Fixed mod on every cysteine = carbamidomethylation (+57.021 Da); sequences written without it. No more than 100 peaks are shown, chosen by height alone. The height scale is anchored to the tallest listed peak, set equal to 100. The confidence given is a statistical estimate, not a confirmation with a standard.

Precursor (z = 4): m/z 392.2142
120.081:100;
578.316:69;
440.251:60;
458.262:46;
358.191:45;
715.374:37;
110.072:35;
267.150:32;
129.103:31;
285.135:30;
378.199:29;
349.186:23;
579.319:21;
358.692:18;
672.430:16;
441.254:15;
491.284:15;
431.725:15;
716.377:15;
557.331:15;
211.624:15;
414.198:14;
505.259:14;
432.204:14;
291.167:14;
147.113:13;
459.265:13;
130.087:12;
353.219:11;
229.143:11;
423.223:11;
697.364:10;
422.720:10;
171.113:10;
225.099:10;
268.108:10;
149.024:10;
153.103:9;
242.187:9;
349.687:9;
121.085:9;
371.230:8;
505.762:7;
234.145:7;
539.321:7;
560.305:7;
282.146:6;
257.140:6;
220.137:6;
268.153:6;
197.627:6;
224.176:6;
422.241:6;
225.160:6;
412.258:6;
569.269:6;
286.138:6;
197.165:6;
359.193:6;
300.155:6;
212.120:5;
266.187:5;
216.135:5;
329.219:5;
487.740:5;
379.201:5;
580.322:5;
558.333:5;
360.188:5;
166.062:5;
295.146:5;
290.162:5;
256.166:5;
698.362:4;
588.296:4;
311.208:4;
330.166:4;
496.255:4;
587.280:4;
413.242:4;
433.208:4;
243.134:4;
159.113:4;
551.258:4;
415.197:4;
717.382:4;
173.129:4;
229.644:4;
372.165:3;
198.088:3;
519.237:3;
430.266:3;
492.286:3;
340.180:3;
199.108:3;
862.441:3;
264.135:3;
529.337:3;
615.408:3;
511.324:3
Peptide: KLESVFFHSLSGSK
How sure: very high
PTMs: none
Chemical formula: C72H112N18O21
Share of listed intensity explained: 81%
Cleavages seen: 12 of 13
From protein: Serum response factor-binding protein 1 (SRFBP1, Q8NEF9)
Organism: Homo sapiens
Order not fixed by the main ion series: K1-L2
Fragment matches:
- imm. H, 110.072
- imm. F, 120.081
- imm. F isotope, 121.085
- y1-H2O, 129.103
- y1-NH3, 130.087
- y1, 147.113
- y2-H2O, 216.135
- b2-H2O, 224.176
- int(HS), 225.099
- b2-NH3, 225.160
- y2, 234.145
- b2, 242.187
- int(LE), 243.134
- int(FH-CO), 257.140
- int(FF-CO), 267.150
- int(FF-CO) isotope, 268.153
- int(FH), 285.135
- int(FH) isotope, 286.138
- y3, 291.167
- int(FF), 295.146
- int(LES), 330.166
- y7-H2O 2+, 349.186
- y7-H2O 2+ isotope, 349.687
- b3-H2O, 353.219
- y7 2+, 358.191
- y7 2+ isotope, 358.692
- y7 2+ 2nd isotope, 359.193
- y4-H2O, 360.188
- b3, 371.230
- int(FHS), 372.165
- y4, 378.199
- y4 isotope, 379.201
- y8-H2O 2+, 422.720
- y8-H2O 2+ isotope, 423.223
- a4, 430.266
- y8 2+, 431.725
- int(FFH), 432.204
- int(FFH) isotope, 433.208
- b4-H2O, 440.251
- b4-H2O isotope, 441.254
- b4, 458.262
- b4 isotope, 459.265
- y5, 491.284
- y5 isotope, 492.286
- y9-H2O 2+, 496.255
- y9 2+, 505.259
- y9 2+ isotope, 505.762
- int(FFHS), 519.237
- a5, 529.337
- b5-H2O, 539.321
- b5, 557.331
- b5 isotope, 558.333
- y6-H2O, 560.305
- y6, 578.316
- y6 isotope, 579.319
- y6 2nd isotope, 580.322
- y7-H2O, 697.364
- y7-H2O isotope, 698.362
- y7, 715.374
- y7 isotope, 716.377
- y7 2nd isotope, 717.382
- y8, 862.441

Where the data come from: Sample: Homo sapiens. Digestion enzyme: trypsin. Peptides were fragmented with HCD.